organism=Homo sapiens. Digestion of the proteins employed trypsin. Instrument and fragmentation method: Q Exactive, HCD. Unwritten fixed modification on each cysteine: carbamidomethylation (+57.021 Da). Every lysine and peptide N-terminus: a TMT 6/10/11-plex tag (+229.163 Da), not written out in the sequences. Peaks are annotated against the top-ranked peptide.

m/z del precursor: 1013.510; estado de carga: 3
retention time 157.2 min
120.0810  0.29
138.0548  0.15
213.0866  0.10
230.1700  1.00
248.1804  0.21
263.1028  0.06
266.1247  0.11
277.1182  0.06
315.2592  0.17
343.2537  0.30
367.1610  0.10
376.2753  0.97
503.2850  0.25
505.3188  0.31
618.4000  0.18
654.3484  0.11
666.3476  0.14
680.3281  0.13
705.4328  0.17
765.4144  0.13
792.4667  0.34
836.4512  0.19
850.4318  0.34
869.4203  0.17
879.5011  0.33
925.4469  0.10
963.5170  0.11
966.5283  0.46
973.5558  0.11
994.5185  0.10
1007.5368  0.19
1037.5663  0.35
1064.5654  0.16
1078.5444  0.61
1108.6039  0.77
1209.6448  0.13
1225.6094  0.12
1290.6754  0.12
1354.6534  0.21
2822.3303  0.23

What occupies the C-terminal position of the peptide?
Lysine, K.

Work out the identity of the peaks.
y1 +K (376.28), y2 +E (505.32), y3 +L (618.40), y4 +S (705.43), y5 +S (792.47), y6 +S (879.50), y7 +S (966.53), y8 +A (1037.57), y9 +A (1108.60), b1 +L (343.25), b2 +C (503.29), b3 +Y (666.35), b4 +V (765.41), b5 +A (836.45), b7 +LD (1064.57), a1 (315.26), internal DF (263.10), internal FE (277.12), immonium F (120.08), tag ion (230.17)

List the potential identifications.
LCYVALDFEQEMAMAASSSSLEK, probability 0.90

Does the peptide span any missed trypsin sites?
Missed cleavages: none.

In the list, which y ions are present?
y1, y2, y3, y4, y5, y6, y7, y8 and y9.

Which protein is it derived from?
POTE ankyrin domain family member I (POTEI, P0CG38), residues 916 to 938.